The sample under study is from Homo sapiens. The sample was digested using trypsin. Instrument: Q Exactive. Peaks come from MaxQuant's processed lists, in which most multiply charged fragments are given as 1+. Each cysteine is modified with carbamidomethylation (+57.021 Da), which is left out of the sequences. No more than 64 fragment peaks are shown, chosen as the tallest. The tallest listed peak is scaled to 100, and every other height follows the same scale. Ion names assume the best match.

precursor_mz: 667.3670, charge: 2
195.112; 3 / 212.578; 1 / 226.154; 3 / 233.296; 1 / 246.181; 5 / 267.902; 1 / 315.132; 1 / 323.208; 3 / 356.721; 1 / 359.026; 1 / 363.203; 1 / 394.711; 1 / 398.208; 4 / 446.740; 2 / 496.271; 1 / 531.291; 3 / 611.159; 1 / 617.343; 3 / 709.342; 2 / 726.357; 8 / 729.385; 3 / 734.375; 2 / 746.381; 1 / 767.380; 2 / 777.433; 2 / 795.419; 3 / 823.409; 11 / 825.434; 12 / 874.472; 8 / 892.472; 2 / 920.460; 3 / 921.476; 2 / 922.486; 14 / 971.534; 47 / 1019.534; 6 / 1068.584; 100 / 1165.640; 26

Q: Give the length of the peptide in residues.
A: 12 amino acid residues.

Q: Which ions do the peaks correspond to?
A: y9 (1068.584), y8 (971.534), y10 (1165.640), y7 (874.472), internal PKENAW (726.357), y2 (246.181), internal PP (195.112), internal PPK (323.208), internal PK (226.154), y5 (617.343), y6 (746.381), b4 (363.203), internal ENA (315.132)

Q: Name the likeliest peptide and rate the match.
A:
#1 PAPPPKENAWVK - 0.99

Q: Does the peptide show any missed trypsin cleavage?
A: Yes: after K6 (1 in all).